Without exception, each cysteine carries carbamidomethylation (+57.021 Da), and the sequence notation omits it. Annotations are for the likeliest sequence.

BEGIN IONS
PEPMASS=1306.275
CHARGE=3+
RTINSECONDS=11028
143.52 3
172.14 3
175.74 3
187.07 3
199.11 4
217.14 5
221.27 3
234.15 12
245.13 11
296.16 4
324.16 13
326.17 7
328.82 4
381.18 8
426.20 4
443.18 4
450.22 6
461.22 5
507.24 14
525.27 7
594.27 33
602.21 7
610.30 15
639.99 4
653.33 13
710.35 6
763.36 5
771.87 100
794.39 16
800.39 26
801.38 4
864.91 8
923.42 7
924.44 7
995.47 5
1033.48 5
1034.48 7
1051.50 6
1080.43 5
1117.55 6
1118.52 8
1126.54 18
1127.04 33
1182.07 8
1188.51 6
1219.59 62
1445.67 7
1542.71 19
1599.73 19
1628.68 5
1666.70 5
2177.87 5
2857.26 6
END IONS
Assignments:
- y2, 234.15
- y4, 450.22
- y5, 507.24
- y6, 594.27
- y8, 794.39
- y9, 923.42
- y10, 1051.50
- y12, 1219.59
- y12^2, 610.30
- y14, 1445.67
- y15, 1542.71
- y15^2, 771.87
- y16, 1599.73
- y16^2, 800.39
- y22^2, 1126.54
- b2, 245.13
- b9, 1080.43
- y10-18, 1033.48
- y10-17, 1034.48
- y15-17^2, 763.36
- y22-18^2, 1117.55
- y23-17^2, 1182.07
- b4-18, 461.22
- a2, 217.14
- internal-DA, 187.07
- internal-PPE, 324.16
- internal-PLD, 326.17
- internal-GPPE, 381.18
- internal-EPAQ, 426.20
- internal-PLDAQ, 525.27
- internal-PEEMD, 602.21
- internal-PLDAQQ, 653.33
- y22^2 M+1, 1127.04
Match: MLFSPEEMDLSQEQPLDAQQGPPEPAQESLSGSESK - good
Mods: none | Formula: C165H258N42O64S2 | Calculated monoisotopic mass: 3915.7666 Da | Bonds covered: 14 of 35 | Protein's organism: Homo sapiens | Residues whose order the peaks leave open: M1-L2, F3-D9, L10-Q14, P15-Q20, P23-E24, P25-A26, S29-L30, S33-E34, S35-K36

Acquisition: The sample was sourced from Homo sapiens. Recorded for this sample: method: Q Exactive, LC-MS/MS. The proteins had been digested by trypsin. These are HCD spectra.